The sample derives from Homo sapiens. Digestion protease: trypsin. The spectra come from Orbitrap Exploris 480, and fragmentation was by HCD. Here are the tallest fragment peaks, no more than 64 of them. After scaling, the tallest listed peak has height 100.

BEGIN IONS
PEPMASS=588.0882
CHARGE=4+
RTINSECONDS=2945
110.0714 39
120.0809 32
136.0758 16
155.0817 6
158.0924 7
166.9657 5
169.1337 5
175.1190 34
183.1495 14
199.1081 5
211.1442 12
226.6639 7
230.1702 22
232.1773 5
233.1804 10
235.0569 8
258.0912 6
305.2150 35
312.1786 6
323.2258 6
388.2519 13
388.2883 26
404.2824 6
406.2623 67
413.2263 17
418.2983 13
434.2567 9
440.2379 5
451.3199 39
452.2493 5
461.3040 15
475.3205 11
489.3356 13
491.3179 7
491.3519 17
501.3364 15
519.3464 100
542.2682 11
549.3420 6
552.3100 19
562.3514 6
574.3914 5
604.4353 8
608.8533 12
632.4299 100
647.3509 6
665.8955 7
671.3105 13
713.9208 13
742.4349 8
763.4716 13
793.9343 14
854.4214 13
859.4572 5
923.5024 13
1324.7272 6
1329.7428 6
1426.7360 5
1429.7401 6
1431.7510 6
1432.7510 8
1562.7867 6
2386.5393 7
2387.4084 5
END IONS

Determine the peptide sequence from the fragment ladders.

For precursor m/z 588.0882 and charge 4+: neutral mass 2348.324 Da.

y series, C-terminal end first, starting from the mass of water plus a proton (19.018):
y1 175.1190: +156.1012 = R
y2 312.1786: +137.0596 = H
y3 413.2263: +101.0477 = T
y4 542.2682: +129.0419 = E
y5 671.3105: +129.0423 = E
Interval from the last y ion to the full peptide (MH+): 1678.02 = residues left unassigned

b ladder from the N-terminus, baseline proton = 1.007:
b1 406.2623: +405.2550 = T with the terminal +304.21
b2 519.3464: +113.0841 = L/I
b3 632.4299: +113.0835 = L/I
b4 763.4716: +131.0417 = M
b6 923.5024: +160.0308 = perhaps C + G (order unknown)

Between the cleavages of b 923.5024 and y 671.3105, by the precursor mass: 755.53 = residues left unassigned

Combined: [+304.2071]-TLLM(160.0308 Da)(755.53 Da)EETHR. These steps give only the mass of each gap. Each L may be isoleucine.

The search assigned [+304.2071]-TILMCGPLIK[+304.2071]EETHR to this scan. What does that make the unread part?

160.0308 Da is CG, whose residues add up to 160.031.
755.53 Da is PLIK[+304.2071], whose residues add up to 755.523.
The peptide's calculated mass is 2348.321 Da.

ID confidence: high, 99%
Fragment assignments: 110.0714 -> imm. H, 155.0817 -> GP internal, 158.0924 -> y1-NH3, 175.1190 -> y1, 183.1495 -> PL-CO internal, 211.1442 -> PL internal, 235.0569 -> MC internal, 258.0912 -> CGP internal, 305.2150 -> cleaved tag, 312.1786 -> y2, 406.2623 -> b1, 413.2263 -> y3, 491.3519 -> a2, 501.3364 -> b2-H2O, 519.3464 -> b2, 542.2682 -> y4, 552.3100 -> y6(2+), 562.3514 -> K[+304.2071]E internal, 604.4353 -> a3, 608.8533 -> y7(2+), 632.4299 -> b3, 671.3105 -> y5, 713.9208 -> y9(2+), 742.4349 -> y10(2+), 763.4716 -> b4, 793.9343 -> y11(2+), 859.4572 -> y12(2+), 923.5024 -> b6